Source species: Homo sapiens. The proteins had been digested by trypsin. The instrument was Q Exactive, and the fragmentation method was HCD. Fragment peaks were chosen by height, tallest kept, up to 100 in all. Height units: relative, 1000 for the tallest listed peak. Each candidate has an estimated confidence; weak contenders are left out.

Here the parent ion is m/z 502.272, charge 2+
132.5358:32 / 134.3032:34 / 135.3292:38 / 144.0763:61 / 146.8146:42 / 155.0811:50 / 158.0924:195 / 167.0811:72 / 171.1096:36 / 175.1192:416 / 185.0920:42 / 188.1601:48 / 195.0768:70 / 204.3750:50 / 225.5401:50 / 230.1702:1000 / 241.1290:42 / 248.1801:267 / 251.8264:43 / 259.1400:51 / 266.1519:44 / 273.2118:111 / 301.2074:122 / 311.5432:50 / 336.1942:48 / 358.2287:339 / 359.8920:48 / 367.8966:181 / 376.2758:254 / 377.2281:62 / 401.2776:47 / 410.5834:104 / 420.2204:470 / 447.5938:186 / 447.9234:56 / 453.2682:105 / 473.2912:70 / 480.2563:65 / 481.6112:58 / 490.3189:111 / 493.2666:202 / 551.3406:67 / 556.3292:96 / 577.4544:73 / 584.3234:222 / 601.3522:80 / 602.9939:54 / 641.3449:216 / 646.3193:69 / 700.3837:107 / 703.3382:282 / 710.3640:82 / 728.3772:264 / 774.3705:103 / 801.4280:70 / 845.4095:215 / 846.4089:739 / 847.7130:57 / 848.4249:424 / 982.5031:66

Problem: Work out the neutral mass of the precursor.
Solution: Applying (m/z − 1.00728) × 2 yields 1002.529 Da.

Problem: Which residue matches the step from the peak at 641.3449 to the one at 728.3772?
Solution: A difference of 87.0323 is observed; it matches serine (S), residue mass 87.0320.

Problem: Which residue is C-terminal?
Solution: That is arginine (R).

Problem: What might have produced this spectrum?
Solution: (tmt)-AGPEGSTR
Assignment confidence: very high

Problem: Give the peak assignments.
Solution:
230.1702  intact tag
420.2204  y4
175.1192  y1
358.2287  b2
703.3382  y7
728.3772  b6
584.3234  b4
641.3449  b5
493.2666  parent-18(2+)
158.0924  y1-17
301.2074  b1
273.2118  a1
700.3837  a6
556.3292  a4
710.3640  b6-18
646.3193  y6
259.1400  y2-17

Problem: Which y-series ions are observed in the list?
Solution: y1, y4, y6 and y7.